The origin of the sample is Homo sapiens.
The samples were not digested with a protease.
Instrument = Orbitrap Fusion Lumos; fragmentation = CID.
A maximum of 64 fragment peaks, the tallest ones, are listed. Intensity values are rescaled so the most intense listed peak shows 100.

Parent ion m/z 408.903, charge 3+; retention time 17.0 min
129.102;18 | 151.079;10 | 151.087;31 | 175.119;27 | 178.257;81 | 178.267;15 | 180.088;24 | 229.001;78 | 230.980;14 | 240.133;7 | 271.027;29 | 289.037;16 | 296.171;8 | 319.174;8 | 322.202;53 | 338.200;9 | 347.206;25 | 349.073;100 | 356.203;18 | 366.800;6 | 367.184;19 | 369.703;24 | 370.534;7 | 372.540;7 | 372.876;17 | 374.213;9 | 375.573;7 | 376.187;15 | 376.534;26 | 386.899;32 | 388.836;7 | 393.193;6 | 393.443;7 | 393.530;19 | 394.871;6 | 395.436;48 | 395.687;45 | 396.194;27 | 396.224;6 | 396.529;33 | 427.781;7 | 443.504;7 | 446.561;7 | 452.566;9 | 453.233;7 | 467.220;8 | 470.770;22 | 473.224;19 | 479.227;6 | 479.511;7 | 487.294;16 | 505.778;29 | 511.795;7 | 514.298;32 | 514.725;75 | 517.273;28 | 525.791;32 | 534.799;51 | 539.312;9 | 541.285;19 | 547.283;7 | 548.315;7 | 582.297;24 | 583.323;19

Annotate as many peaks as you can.
m/z 322.202: y5(2+)
m/z 534.799: y9(2+)
m/z 525.791: b9(2+)
m/z 175.119: y1
m/z 369.703: b6(2+)
m/z 582.297: b5
m/z 470.770: y8(2+)
m/z 356.203: b3
m/z 487.294: y4
m/z 374.213: y3

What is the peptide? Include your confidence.
- RQAPERLAQR	99%

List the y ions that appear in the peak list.
y1, y3, y4, y5, y8 and y9.